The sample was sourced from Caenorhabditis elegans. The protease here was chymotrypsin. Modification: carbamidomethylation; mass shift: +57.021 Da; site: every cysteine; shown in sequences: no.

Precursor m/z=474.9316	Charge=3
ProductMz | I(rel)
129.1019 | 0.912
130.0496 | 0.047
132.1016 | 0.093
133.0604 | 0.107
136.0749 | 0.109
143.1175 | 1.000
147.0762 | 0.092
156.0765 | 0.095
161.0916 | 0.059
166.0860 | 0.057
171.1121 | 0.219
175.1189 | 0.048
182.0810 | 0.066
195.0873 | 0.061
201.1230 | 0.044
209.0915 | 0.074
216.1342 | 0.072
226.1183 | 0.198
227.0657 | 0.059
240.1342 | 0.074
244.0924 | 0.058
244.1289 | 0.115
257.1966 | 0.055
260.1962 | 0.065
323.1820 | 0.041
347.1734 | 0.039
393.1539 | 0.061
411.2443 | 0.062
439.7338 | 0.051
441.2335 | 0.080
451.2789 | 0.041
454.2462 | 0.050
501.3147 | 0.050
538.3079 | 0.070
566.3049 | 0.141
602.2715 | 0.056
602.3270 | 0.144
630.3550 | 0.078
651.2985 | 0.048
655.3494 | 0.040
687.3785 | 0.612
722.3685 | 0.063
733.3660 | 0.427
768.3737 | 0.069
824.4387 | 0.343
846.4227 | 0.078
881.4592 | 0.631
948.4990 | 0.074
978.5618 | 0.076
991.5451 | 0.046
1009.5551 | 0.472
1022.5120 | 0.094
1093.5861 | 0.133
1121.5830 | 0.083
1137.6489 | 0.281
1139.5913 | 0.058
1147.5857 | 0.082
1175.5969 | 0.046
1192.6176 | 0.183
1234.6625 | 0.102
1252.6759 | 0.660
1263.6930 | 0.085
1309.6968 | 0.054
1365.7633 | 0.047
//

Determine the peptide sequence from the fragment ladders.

Precursor m/z = 474.9316, charge = 3+, neutral mass = 1421.773 Da.

Reading from the C-terminal end, the y series starts at water plus a proton (19.018):
y1 132.1016: +113.0838 = L/I
y? 501.3147: +369.2131 = a gap, not read here
y? 630.3550: +129.0403 = E
y? 687.3785: +57.0235 = G
y? 824.4387: +137.0602 = H
y? 881.4592: +57.0205 = G
y? 1009.5551: +128.0959 = K
y? 1137.6489: +128.0938 = K
y? 1252.6759: +115.0270 = D
y? 1365.7633: +113.0874 = L/I
Spacing between the final y ion and MH+: 57.02 = G

Here is the b series, read from the N-terminus and starting from a proton (1.007):
b2 171.1121: +170.1048 = a gap that may be A + V, or G + L/I (this step gives no order)
b? 1192.6176: +1021.5055 = a gap, not read here
From the last b ion up to MH+ less water: 212.15 = a gap that may be L/I + V (this step gives no order)

From b 1192.6176, y 501.3147 and the neutral mass: 270.14 = a gap that may be N + R (this step gives no order)
From b 1192.6176, y 132.1016 and the neutral mass: 99.07 = V

Partial sequence: GLDKKGHGE(270.14 Da)VL. Any L could be I.

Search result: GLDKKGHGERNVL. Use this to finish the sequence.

270.14 Da is RN, whose residues add up to 270.144.
Peptide mass: 1421.774 Da (calculated).

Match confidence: 0.99
Peak identities:
y(1): 132.10
a(2): 143.12
b(2): 171.11
int(GH): 195.09
int(DK-28): 216.13
int(DK): 244.13
int(KK): 257.20
int(KGH): 323.18
y(8)^2+: 441.23
int(KKGH): 451.28
y(4): 501.31
y(5): 630.36
y(6): 687.38
y(7): 824.44
y(8): 881.46
y(9)-18: 991.55
y(9): 1009.56
y(10): 1137.65
b(11)-17: 1175.60
b(11): 1192.62
y(11)-18: 1234.66
y(11): 1252.68
y(12): 1365.76